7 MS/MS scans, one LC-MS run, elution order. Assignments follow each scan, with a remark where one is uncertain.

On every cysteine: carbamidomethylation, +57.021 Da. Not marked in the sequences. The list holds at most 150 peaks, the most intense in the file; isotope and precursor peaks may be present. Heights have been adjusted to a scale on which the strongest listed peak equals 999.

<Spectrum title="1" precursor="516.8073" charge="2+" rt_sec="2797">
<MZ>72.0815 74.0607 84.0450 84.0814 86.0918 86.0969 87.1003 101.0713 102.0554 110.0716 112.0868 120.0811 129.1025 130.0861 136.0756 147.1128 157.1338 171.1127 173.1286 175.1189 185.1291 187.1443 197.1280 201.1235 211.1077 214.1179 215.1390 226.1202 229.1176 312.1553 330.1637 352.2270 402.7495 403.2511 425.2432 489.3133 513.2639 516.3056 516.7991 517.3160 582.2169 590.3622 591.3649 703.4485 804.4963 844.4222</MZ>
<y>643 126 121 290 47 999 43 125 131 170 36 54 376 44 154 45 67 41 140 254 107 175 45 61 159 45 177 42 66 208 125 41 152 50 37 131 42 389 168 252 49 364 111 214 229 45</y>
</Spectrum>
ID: (ac)-SVTLTSVKR (confident, 99%)
Annotated peaks: L/I immonium (86.0969); V immonium (72.0815); y5 (590.3622); K-NH3 immonium (84.0814); y1 (175.1189); y7 (804.4963); y6 (703.4485); b3-H2O (312.1553); internal TL (215.1390); internal TL-CO (187.1443); b2-H2O (211.1077); y7(2+) (402.7495); a1 (102.0554); y4 (489.3133); T immonium (74.0607); b3 (330.1637); y5 13C (591.3649); b2 (229.1176); a2 (201.1235); y7(2+) 13C (403.2511); internal TL-H2O (197.1280); L/I immonium 13C (87.1003); y6(2+) (352.2270); b4-H2O (425.2432); R-NH3 immonium (112.0868)

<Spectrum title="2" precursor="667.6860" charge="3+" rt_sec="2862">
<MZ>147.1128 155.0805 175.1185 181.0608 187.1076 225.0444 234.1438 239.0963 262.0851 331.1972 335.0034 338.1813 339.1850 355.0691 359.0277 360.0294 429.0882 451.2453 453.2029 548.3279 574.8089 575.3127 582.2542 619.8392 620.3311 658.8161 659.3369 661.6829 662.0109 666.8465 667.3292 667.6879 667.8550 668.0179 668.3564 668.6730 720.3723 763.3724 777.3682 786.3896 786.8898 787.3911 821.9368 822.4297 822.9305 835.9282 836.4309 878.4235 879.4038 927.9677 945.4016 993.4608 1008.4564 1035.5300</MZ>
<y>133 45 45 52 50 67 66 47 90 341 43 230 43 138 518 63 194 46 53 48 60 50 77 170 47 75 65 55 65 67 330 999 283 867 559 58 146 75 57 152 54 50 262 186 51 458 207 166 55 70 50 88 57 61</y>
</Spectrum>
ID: RPGPPEEPPRELESVPSK (probable, 90%)
Annotated peaks: precursor(3+) (667.6879); precursor(3+) 13C (668.0179); precursor(3+) 13C2 (668.3564); b15(2+) (835.9282); y3 (331.1972); b15(2+) 13C (836.4309); y11(2+) (619.8392); b14(2+) (786.3896); y1 (147.1128); b7 (763.3724); b17(2+) (927.9677); y2 (234.1438); precursor-H2O(3+) (661.6829); b14(2+) 13C (786.8898); b14(2+) 13C2 (787.3911)

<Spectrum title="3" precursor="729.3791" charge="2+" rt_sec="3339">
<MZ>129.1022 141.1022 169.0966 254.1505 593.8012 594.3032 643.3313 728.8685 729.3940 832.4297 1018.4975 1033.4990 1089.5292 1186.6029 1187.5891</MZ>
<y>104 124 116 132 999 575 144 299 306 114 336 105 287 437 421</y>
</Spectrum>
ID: ATVPAGEGVSLEEAK (probable, 90%)
Annotated peaks: y12(2+) (593.8012); y12(2+) 13C (594.3032); y12 (1186.6029); y10 (1018.4975); y11 (1089.5292); y13(2+) (643.3313); b3-H2O (254.1505); internal PA-CO (141.1022); internal PA (169.0966); y8 (832.4297); y1-H2O (129.1022)

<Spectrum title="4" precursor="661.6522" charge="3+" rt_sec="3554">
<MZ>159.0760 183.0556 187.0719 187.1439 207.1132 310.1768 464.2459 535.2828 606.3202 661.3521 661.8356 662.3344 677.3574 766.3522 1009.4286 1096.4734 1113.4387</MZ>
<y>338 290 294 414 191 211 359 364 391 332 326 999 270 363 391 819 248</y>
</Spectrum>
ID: TLTSSGQVISGDACAATSTR (probable, 90%)
Annotated peaks: y11 (1096.4734); a2 (187.1439); y6 (606.3202); y10 (1009.4286); y5 (535.2828); y7 (766.3522); y4 (464.2459); internal DA-CO (159.0760); internal DA (187.0719)

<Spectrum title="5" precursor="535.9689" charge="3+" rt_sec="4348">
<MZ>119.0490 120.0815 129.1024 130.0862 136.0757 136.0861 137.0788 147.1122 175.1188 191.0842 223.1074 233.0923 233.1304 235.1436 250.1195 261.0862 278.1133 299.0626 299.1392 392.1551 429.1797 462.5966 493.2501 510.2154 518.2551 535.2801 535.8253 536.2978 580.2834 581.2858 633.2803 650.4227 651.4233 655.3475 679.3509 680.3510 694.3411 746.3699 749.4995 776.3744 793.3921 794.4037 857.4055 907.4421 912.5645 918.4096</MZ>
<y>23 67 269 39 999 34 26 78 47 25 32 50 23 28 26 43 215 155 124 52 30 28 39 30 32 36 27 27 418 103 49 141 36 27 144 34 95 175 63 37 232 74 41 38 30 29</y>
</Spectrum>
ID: KESYSVYVYKVLK (probable, 90%)
Annotated peaks: Y immonium (136.0757); y1-H2O (129.1024); y5 (650.4227); b6 (694.3411); y1 (147.1122); y6 (749.4995); b7 (857.4055); y1-NH3 (130.0862); y5 13C (651.4233); y7 (912.5645); Y immonium 13C (137.0788)

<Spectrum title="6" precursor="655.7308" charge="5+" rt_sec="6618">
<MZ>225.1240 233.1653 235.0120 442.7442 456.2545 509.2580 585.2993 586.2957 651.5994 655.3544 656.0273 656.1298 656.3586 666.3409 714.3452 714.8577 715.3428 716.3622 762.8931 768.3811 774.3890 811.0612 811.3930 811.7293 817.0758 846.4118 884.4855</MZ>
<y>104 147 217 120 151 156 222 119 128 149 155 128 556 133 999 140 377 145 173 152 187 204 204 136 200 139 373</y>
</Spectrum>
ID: RGEIEELQQCLLHSGPPPPDHPDAAEILR (possible, 60%)
Annotated peaks: b6 (714.3452); b6 13C (715.3428); y8 (884.4855); b5 (585.2993); y14(2+) (762.8931); b4 (456.2545); y8(2+) (442.7442)

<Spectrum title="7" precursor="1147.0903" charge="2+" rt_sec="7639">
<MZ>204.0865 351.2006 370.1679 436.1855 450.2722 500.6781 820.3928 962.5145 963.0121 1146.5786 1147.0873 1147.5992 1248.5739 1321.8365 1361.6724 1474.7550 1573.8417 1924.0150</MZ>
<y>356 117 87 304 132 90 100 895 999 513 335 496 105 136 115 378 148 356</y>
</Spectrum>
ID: GSGPAPGPVVLLNSLNVDAVCEK (probable, 90%)
Annotated peaks: y18(2+) 13C (963.0121); y18(2+) (962.5145); y13 (1474.7550); y18 (1924.0150); precursor(2+) (1147.0873); y3 (436.1855); internal PGPVV (450.2722); internal PGPV (351.2006); y12 (1361.6724); y11 (1248.5739); y7 (820.3928); b5 (370.1679)

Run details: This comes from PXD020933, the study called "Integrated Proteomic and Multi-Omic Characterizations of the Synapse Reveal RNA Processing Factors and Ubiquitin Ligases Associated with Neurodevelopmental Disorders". The study covers Homo sapiens and Mus musculus. Conditions of this sample: material: fetal cortex; time: third trimester; extract: postsynaptic density fraction. The sample was digested using trypsin. Measured on Q Exactive (HCD).